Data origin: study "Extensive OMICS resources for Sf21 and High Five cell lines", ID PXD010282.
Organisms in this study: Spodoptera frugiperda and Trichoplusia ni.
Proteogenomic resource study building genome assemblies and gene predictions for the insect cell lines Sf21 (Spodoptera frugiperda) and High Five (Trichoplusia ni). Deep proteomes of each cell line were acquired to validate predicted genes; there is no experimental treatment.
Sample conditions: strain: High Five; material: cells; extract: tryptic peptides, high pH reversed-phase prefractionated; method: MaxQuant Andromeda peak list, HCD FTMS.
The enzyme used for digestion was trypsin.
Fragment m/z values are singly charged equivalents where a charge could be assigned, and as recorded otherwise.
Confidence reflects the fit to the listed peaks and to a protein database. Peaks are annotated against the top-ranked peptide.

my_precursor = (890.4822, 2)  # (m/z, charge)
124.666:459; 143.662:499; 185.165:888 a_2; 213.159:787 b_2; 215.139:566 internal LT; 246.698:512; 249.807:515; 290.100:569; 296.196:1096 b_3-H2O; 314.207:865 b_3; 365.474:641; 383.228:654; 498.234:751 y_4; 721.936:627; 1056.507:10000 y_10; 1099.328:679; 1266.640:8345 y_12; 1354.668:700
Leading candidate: VLTLSPIPSSSSLYGMK [fairly high, 90%]
Modifications: none
Calculated mass: 1778.9488 Da
Error: +0.6 ppm
Intensity explained: 80%
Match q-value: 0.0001
Measured neutral mass: 1778.950 Da